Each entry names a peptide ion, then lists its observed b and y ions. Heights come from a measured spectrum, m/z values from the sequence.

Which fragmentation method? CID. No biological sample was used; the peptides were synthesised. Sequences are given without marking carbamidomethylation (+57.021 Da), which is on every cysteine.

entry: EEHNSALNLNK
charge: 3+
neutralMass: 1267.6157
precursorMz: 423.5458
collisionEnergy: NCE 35
mass/charge | abundance | Annotation
131.081 | 1 | y2++
147.113 | 1 | y1
187.624 | 1 | y3++
244.645 | 12 | y4++
255.601 | 1 | b4++
259.092 | 1 | b2
261.156 | 5 | y2
299.117 | 2 | b5++
301.187 | 27 | y5++
334.635 | 9 | b6++
336.706 | 1 | y6++
374.240 | 21 | y3
380.222 | 2 | y7++
391.177 | 6 | b7++
396.151 | 1 | b3
437.243 | 1 | y8++
448.199 | 1 | b8++
488.283 | 100 | y4
504.741 | 1 | b9++
505.773 | 2 | y9++
510.194 | 1 | b4
570.294 | 1 | y10++
597.226 | 1 | b5
601.367 | 65 | y5
668.263 | 6 | b6
672.404 | 2 | y6
759.436 | 1 | y7
781.348 | 1 | b7
895.390 | 1 | b8
1008.474 | 1 | b9
$$$$

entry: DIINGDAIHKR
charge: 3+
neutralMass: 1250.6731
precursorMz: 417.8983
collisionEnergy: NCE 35
mass/charge | abundance | Annotation
152.111 | 1 | y2++
175.119 | 1 | y1
220.640 | 1 | y3++
229.118 | 9 | b2
277.182 | 1 | y4++
303.214 | 1 | y2
312.701 | 1 | y5++
342.202 | 4 | b3
370.214 | 1 | y6++
398.725 | 5 | y7++
440.273 | 1 | y3
455.746 | 14 | y8++
456.245 | 6 | b4
475.241 | 1 | b9++
512.288 | 100 | y9++
539.288 | 1 | b10++
553.357 | 1 | y4
624.394 | 1 | y5
628.294 | 1 | b6
699.331 | 1 | b7
739.421 | 1 | y6
796.442 | 1 | y7
812.415 | 1 | b8
949.474 | 1 | b9
$$$$

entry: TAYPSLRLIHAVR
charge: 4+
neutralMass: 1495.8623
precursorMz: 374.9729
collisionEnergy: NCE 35
mass/charge | abundance | Annotation
173.092 | 6 | b2
173.116 | 6 | y3++
175.119 | 1 | y1
199.127 | 1 | y5+++
236.822 | 1 | y6+++
241.645 | 1 | y4++
274.187 | 1 | y2
288.856 | 1 | y7+++
298.187 | 1 | y5++
336.155 | 1 | b3
345.224 | 1 | y3
354.729 | 1 | y6++
355.561 | 1 | y9+++
384.889 | 1 | b10+++
387.912 | 23 | y10+++
395.216 | 1 | b7++
408.568 | 1 | b11+++
432.780 | 1 | y7++
433.208 | 1 | b4
441.591 | 1 | b12+++
442.266 | 100 | y11+++
451.758 | 1 | b8++
465.945 | 8 | y12+++
482.283 | 1 | y4
489.322 | 1 | y8++
508.300 | 1 | b9++
520.240 | 1 | b5
532.838 | 3 | y9++
576.830 | 1 | b10++
581.364 | 7 | y10++
595.367 | 1 | y5
612.348 | 1 | b11++
633.324 | 1 | b6
698.415 | 1 | y12++
708.452 | 1 | y6
789.425 | 1 | b7
864.553 | 1 | y7
902.509 | 1 | b8
1015.594 | 1 | b9
$$$$

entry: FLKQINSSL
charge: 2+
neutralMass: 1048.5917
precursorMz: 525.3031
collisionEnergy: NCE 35
mass/charge | abundance | Annotation
219.134 | 19 | y2
259.160 | 1 | b4++
261.160 | 31 | b2
306.166 | 14 | y3
372.724 | 3 | b6++
389.255 | 9 | b3
395.227 | 1 | y7++
416.240 | 6 | b7++
420.209 | 39 | y4
451.769 | 7 | y8++
459.756 | 27 | b8++
517.313 | 12 | b4
533.293 | 4 | y5
630.397 | 68 | b5
661.352 | 20 | y6
744.440 | 37 | b6
789.446 | 100 | y7
831.472 | 26 | b7
902.531 | 6 | y8
918.504 | 15 | b8
$$$$

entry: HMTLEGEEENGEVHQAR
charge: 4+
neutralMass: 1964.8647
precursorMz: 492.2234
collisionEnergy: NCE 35
mass/charge | abundance | Annotation
171.096 | 1 | y4+++
175.119 | 1 | y1
204.119 | 1 | y5+++
242.123 | 1 | b4++
246.156 | 1 | y2
247.133 | 1 | y6+++
256.140 | 1 | y4++
266.140 | 1 | y7+++
269.107 | 2 | b2
304.155 | 1 | y8+++
305.675 | 4 | y5++
306.644 | 12 | b5++
335.155 | 9 | b6++
347.169 | 3 | y9+++
370.154 | 5 | b3
370.196 | 5 | y6++
374.215 | 2 | y3
398.707 | 17 | y7++
399.676 | 20 | b7++
433.197 | 8 | y11+++
452.204 | 68 | y12+++
455.728 | 32 | y8++
464.197 | 18 | b8++
483.238 | 74 | b4
511.274 | 14 | y4
520.249 | 73 | y9++
528.719 | 9 | b9++
531.560 | 1 | b14+++
574.246 | 1 | b15+++
584.771 | 100 | y10++
585.740 | 14 | b10++
597.925 | 1 | b16+++
610.276 | 1 | y16+++
610.342 | 1 | y5
612.281 | 50 | b5
614.251 | 4 | b11++
649.292 | 13 | y11++
669.302 | 28 | b6
677.803 | 43 | y12++
678.772 | 7 | b12++
728.306 | 1 | b13++
739.385 | 2 | y6
742.324 | 2 | y13++
796.406 | 1 | y7
798.345 | 15 | b7
849.390 | 1 | y15++
896.384 | 1 | b16++
910.449 | 1 | y8
927.388 | 3 | b8
1056.430 | 1 | b9
$$$$

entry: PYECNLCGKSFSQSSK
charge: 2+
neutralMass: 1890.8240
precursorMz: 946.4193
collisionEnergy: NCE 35
mass/charge | abundance | Annotation
321.177 | 11 | y3
390.166 | 18 | b3
449.235 | 6 | y4
478.246 | 1 | y9++
536.267 | 29 | y5
550.197 | 12 | b4
558.261 | 4 | y10++
561.739 | 1 | b9++
605.255 | 3 | b10++
664.240 | 16 | b5
671.825 | 8 | y12++
678.789 | 4 | b11++
683.336 | 35 | y6
722.305 | 5 | b12++
751.840 | 66 | y13++
770.368 | 100 | y7
777.324 | 38 | b6
786.334 | 3 | b13++
816.361 | 81 | y14++
829.851 | 19 | b14++
873.367 | 17 | b15++
897.893 | 19 | y15++
898.463 | 48 | y8
955.484 | 44 | y9
994.376 | 5 | b8
1115.515 | 86 | y10
1122.471 | 51 | b9
1209.503 | 13 | b10
1228.599 | 31 | y11
1342.642 | 22 | y12
1356.571 | 52 | b11
1443.603 | 14 | b12
1502.673 | 23 | y13
1571.662 | 23 | b13
1631.715 | 9 | y14
1658.694 | 3 | b14
1745.726 | 2 | b15
1794.779 | 1 | y15
$$$$

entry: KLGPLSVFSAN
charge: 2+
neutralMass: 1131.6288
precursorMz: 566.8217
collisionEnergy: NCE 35
mass/charge | abundance | Annotation
204.098 | 10 | y2
242.186 | 4 | b2
255.176 | 1 | b5++
291.130 | 15 | y3
299.208 | 3 | b3
396.261 | 1 | b4
438.198 | 49 | y4
465.276 | 3 | b9++
500.795 | 19 | b10++
509.345 | 31 | b5
537.267 | 19 | y5
596.377 | 20 | b6
624.299 | 16 | y6
695.445 | 70 | b7
737.383 | 2 | y7
834.436 | 5 | y8
842.513 | 55 | b8
891.457 | 11 | y9
929.545 | 25 | b9
1000.583 | 100 | b10
1004.541 | 1 | y10
$$$$

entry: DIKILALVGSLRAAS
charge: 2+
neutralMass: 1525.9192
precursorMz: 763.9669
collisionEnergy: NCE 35
mass/charge | abundance | Annotation
229.118 | 1 | b2
248.124 | 1 | y3
331.185 | 1 | y7++
357.213 | 4 | b3
384.255 | 1 | b7++
404.225 | 11 | y4
437.261 | 1 | y9++
462.300 | 1 | b9++
470.297 | 23 | b4
517.309 | 10 | y5
529.322 | 1 | y11++
583.381 | 20 | b5
604.341 | 30 | y6
640.408 | 37 | b12++
649.911 | 27 | y13++
654.419 | 29 | b6
661.363 | 100 | y7
675.927 | 37 | b13++
706.453 | 33 | y14++
711.446 | 93 | b14++
760.431 | 1 | y8
767.503 | 2 | b7
866.571 | 42 | b8
873.515 | 32 | y9
923.592 | 16 | b9
944.552 | 40 | y10
1010.624 | 5 | b10
1057.636 | 48 | y11
1123.708 | 6 | b11
1170.720 | 20 | y12
1279.810 | 4 | b12
1298.815 | 1 | y13
1350.847 | 1 | b13
$$$$

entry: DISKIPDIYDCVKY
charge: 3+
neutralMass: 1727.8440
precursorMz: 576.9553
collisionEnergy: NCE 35
mass/charge | abundance | Annotation
182.081 | 19 | y1
205.126 | 1 | y3++
222.626 | 1 | b4++
229.118 | 21 | b2
279.168 | 3 | b5++
285.141 | 1 | y4++
310.176 | 13 | y2
316.150 | 2 | b3
342.655 | 5 | y5++
385.208 | 1 | b7++
409.245 | 5 | y3
441.750 | 8 | b8++
444.245 | 6 | b4
538.242 | 5 | y8++
557.329 | 19 | b5
569.275 | 1 | y4
580.795 | 1 | b10++
586.768 | 7 | y9++
643.310 | 3 | y10++
654.382 | 8 | b6
684.302 | 51 | y5
707.358 | 5 | y11++
710.345 | 16 | b12++
769.409 | 27 | b7
774.392 | 100 | b13++
807.416 | 1 | y13++
847.365 | 39 | y6
882.493 | 46 | b8
960.450 | 2 | y7
1045.556 | 5 | b9
1075.476 | 1 | y8
1160.583 | 2 | b10
1172.529 | 2 | y9
1285.613 | 1 | y10
1320.614 | 1 | b11
1419.682 | 14 | b12
$$$$

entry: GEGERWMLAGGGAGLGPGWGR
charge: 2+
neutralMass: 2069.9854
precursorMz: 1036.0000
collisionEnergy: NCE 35
mass/charge | abundance | Annotation
373.135 | 1 | b4
418.220 | 1 | y3
464.243 | 1 | y10++
475.241 | 1 | y4
521.265 | 1 | y12++
529.237 | 4 | b5
544.253 | 1 | b10++
572.294 | 5 | y5
601.275 | 1 | b12++
613.325 | 1 | y14++
629.315 | 6 | y6
665.304 | 1 | b14++
715.316 | 2 | b6
742.399 | 2 | y7
750.357 | 1 | b16++
771.885 | 1 | y16++
799.421 | 5 | y8
827.394 | 1 | b18++
846.356 | 3 | b7
849.936 | 33 | y17++
870.458 | 4 | y9
914.457 | 3 | y18++
920.433 | 1 | b19++
927.480 | 4 | y10
942.968 | 100 | y19++
948.944 | 1 | b20++
959.440 | 5 | b8
984.501 | 6 | y11
1007.489 | 3 | y20++
1030.477 | 1 | b9
1041.522 | 6 | y12
1087.499 | 3 | b10
1112.560 | 19 | y13
1144.520 | 2 | b11
1201.542 | 3 | b12
1225.644 | 12 | y14
1272.579 | 4 | b13
1329.600 | 3 | b14
1356.684 | 10 | y15
1442.685 | 7 | b15
1499.706 | 9 | b16
1542.763 | 13 | y16
1596.759 | 1 | b17
1653.780 | 2 | b18
1698.865 | 1 | y17
1827.907 | 1 | y18
1839.859 | 1 | b19
1884.929 | 1 | y19
1896.881 | 2 | b20
$$$$

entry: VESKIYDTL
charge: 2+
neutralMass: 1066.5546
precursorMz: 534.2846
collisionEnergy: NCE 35
mass/charge | abundance | Annotation
222.626 | 1 | b4++
229.118 | 37 | b2
233.150 | 10 | y2
279.168 | 1 | b5++
316.150 | 3 | b3
348.177 | 9 | y3
360.700 | 1 | b6++
418.213 | 2 | b7++
420.229 | 1 | y7++
444.245 | 6 | b4
468.737 | 37 | b8++
484.750 | 3 | y8++
511.240 | 16 | y4
557.329 | 11 | b5
624.324 | 3 | y5
720.393 | 25 | b6
752.419 | 5 | y6
835.420 | 17 | b7
839.451 | 100 | y7
936.467 | 25 | b8
968.494 | 8 | y8
$$$$

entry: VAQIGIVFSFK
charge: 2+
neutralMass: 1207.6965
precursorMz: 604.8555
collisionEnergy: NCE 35
mass/charge | abundance | Annotation
171.113 | 1 | b2
294.181 | 3 | y2
299.171 | 31 | b3
314.179 | 1 | y5++
381.213 | 21 | y3
399.231 | 1 | y7++
412.255 | 25 | b4
455.773 | 1 | y8++
469.277 | 10 | b5
519.803 | 54 | y9++
528.282 | 27 | y4
555.321 | 7 | y10++
582.361 | 16 | b6
627.350 | 32 | y5
681.429 | 19 | b7
740.434 | 19 | y6
797.456 | 100 | y7
828.498 | 16 | b8
910.540 | 42 | y8
915.530 | 4 | b9
1038.598 | 10 | y9
1062.598 | 2 | b10
1109.635 | 2 | y10
$$$$

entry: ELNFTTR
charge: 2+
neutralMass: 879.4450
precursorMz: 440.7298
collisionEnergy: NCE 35
mass/charge | abundance | Annotation
175.119 | 6 | y1
243.134 | 5 | b2
262.645 | 1 | y4++
276.167 | 30 | y2
319.666 | 15 | y5++
357.177 | 2 | b3
377.214 | 100 | y3
504.245 | 2 | b4
524.283 | 25 | y4
605.293 | 1 | b5
638.326 | 21 | y5
706.341 | 1 | b6
751.410 | 1 | y6
$$$$